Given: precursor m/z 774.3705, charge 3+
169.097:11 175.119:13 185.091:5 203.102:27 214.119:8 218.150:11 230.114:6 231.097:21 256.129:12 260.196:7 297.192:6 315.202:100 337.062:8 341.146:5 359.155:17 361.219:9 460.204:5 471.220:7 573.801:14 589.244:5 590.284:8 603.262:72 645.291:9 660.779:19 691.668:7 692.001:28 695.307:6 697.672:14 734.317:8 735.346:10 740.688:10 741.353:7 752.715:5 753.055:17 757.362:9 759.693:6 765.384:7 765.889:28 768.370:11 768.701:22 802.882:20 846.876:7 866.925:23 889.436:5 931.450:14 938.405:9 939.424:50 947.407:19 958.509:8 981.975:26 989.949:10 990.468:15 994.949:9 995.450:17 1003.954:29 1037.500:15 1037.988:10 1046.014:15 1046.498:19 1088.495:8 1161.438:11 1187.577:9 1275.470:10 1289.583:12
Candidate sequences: {"TEQTEKAEEETRMENSLPAK": "confident"}
Formula: C94H157N27O39S
Calculated monoisotopic mass: 2320.0853 Da
Precursor mass error: +1.9 ppm
Backbone bonds with an ion: 12 of 19
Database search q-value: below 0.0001
Precursor neutral mass: 2320.090 Da
Residues whose order the peaks leave open: A7-E10, T11-R12, M13-E14, N15-S16, A19-K20
Ions assigned: y3 = 315.202; b17^2 = 1003.954; a2 = 203.102; y17^2 = 981.975; y15^2 = 866.925; precursor-H2O^3 iso1 = 768.701; b2 = 231.097; y14^2 = 802.882; b16^2 = 947.407; b3 = 359.155; b17-H2O^2 iso1 = 995.450; y18^2 = 1046.014; y18-NH3^2 = 1037.500; y18^3 = 697.672; y10^2 = 573.801; y16^2 = 931.450; y2 = 218.150; precursor-H2O^3 = 768.370; int(PA) = 169.097; y19^3 = 740.688; b17-H2O^2 = 994.949; b16-H2O^2 = 938.405; b14^2 = 846.876; y3-H2O = 297.192; int(QT) = 230.114; y8 = 889.436; b4 = 460.204; b5 = 589.244; b3-H2O = 341.146

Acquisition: Organisms in this study: Homo sapiens and Mus musculus. Digestion enzyme: trypsin. MS instrument: Q Exactive.